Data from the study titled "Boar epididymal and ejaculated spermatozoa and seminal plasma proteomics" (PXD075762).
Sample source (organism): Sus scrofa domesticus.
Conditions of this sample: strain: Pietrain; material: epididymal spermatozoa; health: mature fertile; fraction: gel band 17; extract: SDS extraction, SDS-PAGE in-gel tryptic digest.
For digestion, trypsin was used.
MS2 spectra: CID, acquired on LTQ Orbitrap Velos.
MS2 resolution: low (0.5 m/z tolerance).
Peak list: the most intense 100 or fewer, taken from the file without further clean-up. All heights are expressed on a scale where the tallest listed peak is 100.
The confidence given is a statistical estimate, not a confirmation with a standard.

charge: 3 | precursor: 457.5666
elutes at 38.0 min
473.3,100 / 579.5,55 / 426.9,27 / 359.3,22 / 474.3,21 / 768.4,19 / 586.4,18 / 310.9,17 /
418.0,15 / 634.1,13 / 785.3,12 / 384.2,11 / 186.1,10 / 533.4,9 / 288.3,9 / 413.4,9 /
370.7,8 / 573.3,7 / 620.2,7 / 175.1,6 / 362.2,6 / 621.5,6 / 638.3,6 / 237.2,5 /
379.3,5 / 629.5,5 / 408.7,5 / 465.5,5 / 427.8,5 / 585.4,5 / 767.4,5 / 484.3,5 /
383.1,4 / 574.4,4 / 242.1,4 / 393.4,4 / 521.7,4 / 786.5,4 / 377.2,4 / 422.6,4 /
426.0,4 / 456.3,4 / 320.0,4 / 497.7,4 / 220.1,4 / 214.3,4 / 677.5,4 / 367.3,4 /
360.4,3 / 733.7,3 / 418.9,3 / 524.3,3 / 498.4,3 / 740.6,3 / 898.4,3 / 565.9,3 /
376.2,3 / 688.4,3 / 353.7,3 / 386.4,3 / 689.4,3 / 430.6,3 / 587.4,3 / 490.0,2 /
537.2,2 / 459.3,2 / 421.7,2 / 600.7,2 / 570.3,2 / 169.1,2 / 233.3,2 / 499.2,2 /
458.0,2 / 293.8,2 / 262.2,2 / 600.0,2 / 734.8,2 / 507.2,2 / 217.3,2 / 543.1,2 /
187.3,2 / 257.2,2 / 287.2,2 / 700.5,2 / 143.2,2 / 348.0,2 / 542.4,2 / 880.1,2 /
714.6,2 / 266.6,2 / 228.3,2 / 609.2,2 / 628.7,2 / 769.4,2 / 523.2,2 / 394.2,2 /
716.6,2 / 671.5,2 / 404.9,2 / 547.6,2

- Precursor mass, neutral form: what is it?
  1369.678 Da = 3 × (m/z − 1.00728).

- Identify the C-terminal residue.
  R (arginine).

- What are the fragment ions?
  175.1: y1
288.3: y2
359.3: y3
473.3: y4
586.4: y5
638.3: b5
785.3: b6
898.4: b7
376.2: b3-H2O
377.2: b3-NH3
310.9: b5-H2O(2+)
384.2: b6-H2O(2+)
533.4: b9-H2O(2+)
360.4: y3 isotope
474.3: y4 isotope
587.4: y5 isotope

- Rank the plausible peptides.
  QQHEDFINAIR (prob. 99%)

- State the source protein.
  Zinc finger C2HC-type containing 1B (ZC2HC1B, A0A8D1DCC3), residues 81 to 91.